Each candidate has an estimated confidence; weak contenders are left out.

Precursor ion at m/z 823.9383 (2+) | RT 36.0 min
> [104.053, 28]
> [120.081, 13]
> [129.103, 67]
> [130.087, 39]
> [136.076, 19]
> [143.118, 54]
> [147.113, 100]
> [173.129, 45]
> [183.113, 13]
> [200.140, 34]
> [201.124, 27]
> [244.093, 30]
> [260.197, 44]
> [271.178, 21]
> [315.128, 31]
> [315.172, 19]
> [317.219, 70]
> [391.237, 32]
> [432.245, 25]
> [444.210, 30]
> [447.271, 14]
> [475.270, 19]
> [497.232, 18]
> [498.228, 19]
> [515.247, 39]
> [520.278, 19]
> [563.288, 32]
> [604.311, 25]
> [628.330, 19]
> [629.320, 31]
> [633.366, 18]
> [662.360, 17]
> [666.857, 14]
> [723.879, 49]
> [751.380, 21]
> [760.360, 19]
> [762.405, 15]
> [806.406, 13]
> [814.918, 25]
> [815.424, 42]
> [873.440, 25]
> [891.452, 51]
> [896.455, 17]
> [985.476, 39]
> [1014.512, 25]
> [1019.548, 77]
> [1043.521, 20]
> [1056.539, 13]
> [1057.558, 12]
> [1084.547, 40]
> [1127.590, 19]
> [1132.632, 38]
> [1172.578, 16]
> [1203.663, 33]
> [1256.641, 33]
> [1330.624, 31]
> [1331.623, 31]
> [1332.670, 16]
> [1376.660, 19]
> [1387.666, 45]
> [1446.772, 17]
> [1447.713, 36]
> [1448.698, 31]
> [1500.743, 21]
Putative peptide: SLNEAIKEEIEMIK
Confidence: 99%
Also possible: none
PTMs: none
Monoisotopic mass: 1645.8597 Da
Error: +1.4 ppm
Backbone bonds with an ion: 12 of 13
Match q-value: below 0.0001
Protein: DUF2193 domain-containing protein (MMP0961, Q6LYM9)
Protein positions: 198-211
Organism: Methanococcus maripaludis
Precursor neutral mass: 1645.862 Da
Matched peaks: y1 (147.113); y8 (1019.548); y1-H2O (129.103); y7 (891.452); y12(2+) (723.879); b12 (1387.666); a2 (173.129); y2 (260.197); precursor-NH3(2+) (815.424); b5 (515.247); y1-NH3 (130.087); y9 (1132.632); y10 (1203.663); b11 (1256.641); y3 (391.237); NEA internal (315.128); NE internal (244.093); b4 (444.210); immonium M (104.053); b2 (201.124); b9 (1014.512); y7-H2O (873.440); b13 (1500.743); b3 (315.172); b6 (628.330); b10 (1127.590); b5-NH3 (498.228); y4 (520.278); b5-H2O (497.232); y5 (633.366); y12 (1446.772); y6 (762.405); y11(2+) (666.857); b2-H2O (183.113)

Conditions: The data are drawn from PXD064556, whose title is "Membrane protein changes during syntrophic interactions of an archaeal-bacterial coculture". The study's record names Nitratidesulfovibrio vulgaris str. Hildenborough and Methanococcus maripaludis S2. Digestion protease: trypsin. Spectra were acquired by HCD fragmentation; the instrument was Orbitrap Exploris 480.